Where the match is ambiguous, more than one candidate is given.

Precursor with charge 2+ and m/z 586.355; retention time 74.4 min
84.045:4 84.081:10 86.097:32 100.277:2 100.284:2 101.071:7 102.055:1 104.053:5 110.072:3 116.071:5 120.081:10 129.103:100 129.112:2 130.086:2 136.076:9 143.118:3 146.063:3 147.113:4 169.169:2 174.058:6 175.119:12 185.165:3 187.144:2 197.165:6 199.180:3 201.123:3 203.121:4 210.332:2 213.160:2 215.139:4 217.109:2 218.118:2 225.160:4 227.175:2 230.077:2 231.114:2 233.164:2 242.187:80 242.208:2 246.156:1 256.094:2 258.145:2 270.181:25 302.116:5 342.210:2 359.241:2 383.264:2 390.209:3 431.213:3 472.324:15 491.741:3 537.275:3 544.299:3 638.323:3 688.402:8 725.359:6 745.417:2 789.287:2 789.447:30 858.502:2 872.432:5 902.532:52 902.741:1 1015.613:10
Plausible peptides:
* [+57.0215]-VLITTDLLAR, probability 90%
PTMs: carbamidomethylation on the N-terminus
Molecular formula: C52H94N14O16
Cleavages seen: 8 of 9
Matched peaks:
84.045 4 ?
84.081 10 ?
86.097 32 imm L/I
100.277 2 ?
100.284 2 ?
101.071 7 ?
102.055 1 ?
104.053 5 ?
110.072 3 ?
116.071 5 ?
120.081 10 ?
129.103 100 a1
129.112 2 imm R
130.086 2 ?
136.076 9 ?
143.118 3 ?
146.063 3 ?
147.113 4 ?
169.169 2 ?
174.058 6 ?
175.119 12 y1
185.165 3 ?
187.144 2 int(IT-28)
197.165 6 ?
199.180 3 int(LI-28)
201.123 3 ?
203.121 4 ?
210.332 2 ?
213.160 2 ?
215.139 4 int(IT)
217.109 2 ?
218.118 2 ?
225.160 4 ?
227.175 2 int(LI)
230.077 2 ?
231.114 2 ?
233.164 2 ?
242.187 80 a2
242.208 2 ?
246.156 1 y2
256.094 2 ?
258.145 2 ?
270.181 25 b2
302.116 5 ?
342.210 2 y3-17
359.241 2 y3
383.264 2 b3
390.209 3 ?
431.213 3 int(ITTD)
472.324 15 y4
491.741 3 ?
537.275 3 ?
544.299 3 ?
638.323 3 ?
688.402 8 y6
725.359 6 ?
745.417 2 ?
789.287 2 ?
789.447 30 y7
858.502 2 ?
872.432 5 ?
902.532 52 y8
902.741 1 ?
1015.613 10 y9

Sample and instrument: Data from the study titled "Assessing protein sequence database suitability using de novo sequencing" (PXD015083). The sample: organism: Leucoraja erinacea (little skate); material: ampullae of Lorenzini hydrogel; extract: tryptic digest, MCX solid phase extraction. Protein digestion was performed with trypsin. Ions fragmented via HCD.